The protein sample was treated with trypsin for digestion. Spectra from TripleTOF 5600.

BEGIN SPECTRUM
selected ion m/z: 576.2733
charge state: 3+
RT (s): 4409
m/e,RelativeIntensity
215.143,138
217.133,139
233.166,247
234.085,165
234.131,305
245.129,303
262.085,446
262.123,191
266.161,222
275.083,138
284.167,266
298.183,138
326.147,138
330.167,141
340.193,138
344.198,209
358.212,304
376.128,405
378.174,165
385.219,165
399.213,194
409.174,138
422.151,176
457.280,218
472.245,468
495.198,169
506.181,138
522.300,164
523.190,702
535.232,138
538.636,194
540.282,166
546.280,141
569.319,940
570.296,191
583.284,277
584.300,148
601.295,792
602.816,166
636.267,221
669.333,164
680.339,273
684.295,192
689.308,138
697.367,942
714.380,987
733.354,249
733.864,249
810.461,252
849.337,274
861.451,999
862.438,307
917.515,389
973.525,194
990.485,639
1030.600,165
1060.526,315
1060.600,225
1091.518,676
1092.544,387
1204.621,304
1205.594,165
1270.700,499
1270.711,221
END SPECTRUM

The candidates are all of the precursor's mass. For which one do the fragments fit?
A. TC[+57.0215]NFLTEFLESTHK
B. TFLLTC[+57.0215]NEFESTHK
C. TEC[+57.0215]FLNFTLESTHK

The answer is TC[+57.0215]NFLTEFLESTHK, option A.

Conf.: near certain
Fragment assignments:
262.085	b2
266.161	y2-H2O
284.167	y2
326.147	int. STH
330.167	int. LES
376.128	b3
385.219	y3
422.151	int. C[+57.0215]NF
472.245	y4
523.190	b4
535.232	int. C[+57.0215]NFL
546.280	y9²⁺
583.284	y5-H2O
601.295	y5
602.816	y10²⁺
714.380	y6
849.337	b7-NH3
861.451	y7
990.485	y8
1091.518	y9
1204.621	y10